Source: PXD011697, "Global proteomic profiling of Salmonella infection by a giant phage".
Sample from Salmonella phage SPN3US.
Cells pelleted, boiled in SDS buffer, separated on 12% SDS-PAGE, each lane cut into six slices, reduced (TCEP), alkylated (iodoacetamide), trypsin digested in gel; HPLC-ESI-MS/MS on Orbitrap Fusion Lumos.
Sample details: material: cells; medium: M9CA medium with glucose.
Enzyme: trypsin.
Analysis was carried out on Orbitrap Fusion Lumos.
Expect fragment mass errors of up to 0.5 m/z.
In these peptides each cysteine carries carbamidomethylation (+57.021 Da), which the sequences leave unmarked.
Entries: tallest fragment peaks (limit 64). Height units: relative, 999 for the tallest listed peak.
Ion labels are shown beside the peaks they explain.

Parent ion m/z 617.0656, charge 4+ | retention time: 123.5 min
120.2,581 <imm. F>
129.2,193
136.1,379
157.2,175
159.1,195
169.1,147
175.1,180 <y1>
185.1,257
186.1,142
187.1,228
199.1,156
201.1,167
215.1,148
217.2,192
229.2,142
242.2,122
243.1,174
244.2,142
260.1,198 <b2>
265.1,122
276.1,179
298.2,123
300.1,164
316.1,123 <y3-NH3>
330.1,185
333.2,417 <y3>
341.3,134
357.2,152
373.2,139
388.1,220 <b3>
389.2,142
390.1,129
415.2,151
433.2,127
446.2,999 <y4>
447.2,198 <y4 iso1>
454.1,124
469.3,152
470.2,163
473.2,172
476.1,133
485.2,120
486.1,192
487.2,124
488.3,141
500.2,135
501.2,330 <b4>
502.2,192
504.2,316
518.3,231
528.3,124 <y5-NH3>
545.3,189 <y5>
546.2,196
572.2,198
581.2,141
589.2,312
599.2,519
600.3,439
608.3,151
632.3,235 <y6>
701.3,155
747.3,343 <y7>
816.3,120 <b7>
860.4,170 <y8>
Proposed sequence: MQQLVSEFQNTLDALDSVIASR
Conf.: near certain, 99%
PTMs: none | Monoisotopic mass: 2464.2268 Da | Precursor error: +2.6 ppm | Share of listed intensity explained: 33% | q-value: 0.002 | Neutral mass: 2464.233 Da